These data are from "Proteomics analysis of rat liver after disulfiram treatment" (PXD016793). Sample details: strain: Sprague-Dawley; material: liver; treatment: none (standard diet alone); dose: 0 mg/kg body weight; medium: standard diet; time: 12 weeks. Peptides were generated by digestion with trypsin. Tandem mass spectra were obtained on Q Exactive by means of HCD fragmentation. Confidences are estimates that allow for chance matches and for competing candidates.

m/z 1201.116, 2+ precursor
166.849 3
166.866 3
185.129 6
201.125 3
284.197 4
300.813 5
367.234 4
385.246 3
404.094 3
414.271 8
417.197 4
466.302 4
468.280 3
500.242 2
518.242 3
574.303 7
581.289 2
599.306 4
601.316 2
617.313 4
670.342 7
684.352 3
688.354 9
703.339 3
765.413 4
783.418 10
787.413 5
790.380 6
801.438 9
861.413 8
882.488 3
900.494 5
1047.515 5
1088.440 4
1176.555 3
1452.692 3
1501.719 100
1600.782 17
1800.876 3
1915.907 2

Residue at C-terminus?
It is lysine (K).

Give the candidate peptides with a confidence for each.
#1 AIVTTDSLVPEVESVASEC(+57.02)PGLK: 0.99

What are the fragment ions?
b2 185.129; internal VT 201.125; b3 284.197; b4-18 367.234; b4 385.246; y4 414.271; internal VTTD 417.197; b5-18 468.280; y5 574.303; b6 601.316; b7-18 670.342; b7 688.354; y6 703.339; b8-18 783.418; y7 790.380; b8 801.438; y8 861.413; b9-18 882.488; b9 900.494; y10 1047.515; y11 1176.555; y14 1501.719; y15 1600.782; y17 1800.876; y18 1915.907

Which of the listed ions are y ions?
y4, y5, y6, y7, y8, y10, y11, y14, y15, y17 and y18.

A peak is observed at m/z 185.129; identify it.
The annotation at m/z 185.129 is b2, which stands for the first 2 residues (AI), charge 1+.

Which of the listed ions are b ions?
b2, b3, b4, b6, b7, b8 and b9.

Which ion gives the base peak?
The ion y14 gives the peak at m/z 1501.719; it corresponds to the last 14 residues (PEVESVASECPGLK), charge 1+.